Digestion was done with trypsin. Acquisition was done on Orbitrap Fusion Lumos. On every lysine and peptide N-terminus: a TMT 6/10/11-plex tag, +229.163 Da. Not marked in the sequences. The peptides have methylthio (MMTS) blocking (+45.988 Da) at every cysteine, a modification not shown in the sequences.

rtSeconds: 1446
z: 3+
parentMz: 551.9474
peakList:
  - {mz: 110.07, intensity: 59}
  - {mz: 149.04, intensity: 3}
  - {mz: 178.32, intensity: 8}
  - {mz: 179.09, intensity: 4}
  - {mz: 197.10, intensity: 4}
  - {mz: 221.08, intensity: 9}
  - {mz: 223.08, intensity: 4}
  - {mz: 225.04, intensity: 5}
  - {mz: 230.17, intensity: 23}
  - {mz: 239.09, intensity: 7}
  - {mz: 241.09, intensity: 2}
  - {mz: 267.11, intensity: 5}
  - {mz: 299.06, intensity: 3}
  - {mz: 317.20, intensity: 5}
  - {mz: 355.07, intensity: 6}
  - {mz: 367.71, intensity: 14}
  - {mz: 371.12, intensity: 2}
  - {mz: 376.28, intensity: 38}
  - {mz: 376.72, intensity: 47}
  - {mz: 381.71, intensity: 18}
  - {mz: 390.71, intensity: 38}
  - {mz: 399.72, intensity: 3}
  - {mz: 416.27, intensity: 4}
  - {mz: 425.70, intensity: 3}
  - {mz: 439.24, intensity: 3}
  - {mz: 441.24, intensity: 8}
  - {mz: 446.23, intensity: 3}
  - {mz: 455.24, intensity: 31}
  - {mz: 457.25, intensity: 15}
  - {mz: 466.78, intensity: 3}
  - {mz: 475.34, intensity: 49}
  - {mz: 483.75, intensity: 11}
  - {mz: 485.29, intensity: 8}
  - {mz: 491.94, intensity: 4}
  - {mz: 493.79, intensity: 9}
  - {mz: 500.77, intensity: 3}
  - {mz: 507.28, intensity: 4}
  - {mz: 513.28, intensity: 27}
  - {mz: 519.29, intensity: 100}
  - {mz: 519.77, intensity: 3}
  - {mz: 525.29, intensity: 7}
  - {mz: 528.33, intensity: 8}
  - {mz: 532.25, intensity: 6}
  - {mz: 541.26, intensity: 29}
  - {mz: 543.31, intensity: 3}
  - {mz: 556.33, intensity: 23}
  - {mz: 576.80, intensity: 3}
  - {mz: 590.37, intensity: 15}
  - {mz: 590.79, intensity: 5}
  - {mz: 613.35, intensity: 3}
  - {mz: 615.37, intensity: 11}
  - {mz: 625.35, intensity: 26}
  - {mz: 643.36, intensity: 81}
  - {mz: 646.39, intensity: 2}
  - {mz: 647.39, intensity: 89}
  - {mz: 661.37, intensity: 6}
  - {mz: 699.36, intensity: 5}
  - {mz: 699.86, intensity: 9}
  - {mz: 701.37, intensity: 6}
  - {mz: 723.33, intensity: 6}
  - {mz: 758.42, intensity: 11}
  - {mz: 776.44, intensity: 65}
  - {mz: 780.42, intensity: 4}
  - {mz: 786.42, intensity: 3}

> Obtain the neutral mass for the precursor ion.
Subtract 1.00728 from the m/z and multiply the result by 3: 1652.820 Da.

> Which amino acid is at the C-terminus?
Lysine, K.

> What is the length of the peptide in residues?
It has 11 residues.

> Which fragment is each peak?
y1 +K at 376.28 | y2 +V at 475.34 | y3 +D at 590.37 | y4 +G at 647.39 | y5 +E at 776.44 | y6++ +H at 457.25 | y7++ +S at 500.77 | b1 +S at 317.20 | b2 +V at 416.27 | y5-H2O at 758.42 | b3-H3PO4 at 485.29 | b4-H3PO4 at 556.33 | b5-H3PO4 at 643.36 | b5-H2O at 723.33 | b6-H3PO4 at 780.42 | b6-H3PO4++ at 390.71 | b7-H3PO4++ at 455.24 | b8-H3PO4++ at 483.75 | b9-H3PO4++ at 541.26 | b10-H3PO4++ at 590.79 | prec-H3PO4+++ at 519.29 | int HE at 267.11 | H immonium at 110.07 | whole tag at 230.17

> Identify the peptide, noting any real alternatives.
SVS(+79.97)ASHEGDVK 98%

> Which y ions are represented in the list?
y1, y2, y3, y4, y5, y6 and y7.